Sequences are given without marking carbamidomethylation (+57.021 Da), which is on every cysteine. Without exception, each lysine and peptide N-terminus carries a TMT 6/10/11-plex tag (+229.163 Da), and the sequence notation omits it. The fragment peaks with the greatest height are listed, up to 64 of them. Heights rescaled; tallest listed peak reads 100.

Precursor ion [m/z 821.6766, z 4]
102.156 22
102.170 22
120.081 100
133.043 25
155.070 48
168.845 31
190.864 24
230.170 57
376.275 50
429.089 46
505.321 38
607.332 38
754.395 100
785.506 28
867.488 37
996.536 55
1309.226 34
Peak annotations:
376.275 y1+ +K
505.321 y2+ +E
607.332 b3+ +DYV
754.395 b4+ +F
867.488 b5+ +I
996.536 b6+ +E
120.081 Imm-F
133.043 Imm-C(cam)
230.170 tag ion
Top candidate: DYVFIEFCVEDSKDVNVNFEK
Chance of being right: 90%
PTMs: only the fixed ones
Formula: C141[13C]12H230N29[15N]3O45S
Calculated monoisotopic mass: 3282.6727 Da
Mass error: +1.4 ppm
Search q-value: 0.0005
Measured neutral mass: 3282.677 Da

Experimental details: The sample under study is from Rattus norvegicus. Recorded for this sample: strain: INS-1E; material: cell lysate; medium: Krebs-Ringer bicarbonate HEPES buffer; extract: TiO2 phosphopeptide-enriched; multiplexed conditions: high glucose 16.7 mM and low glucose 2.5 mM at 5, 30 and 60 min. Digest: trypsin. The instrument was LTQ Orbitrap Elite.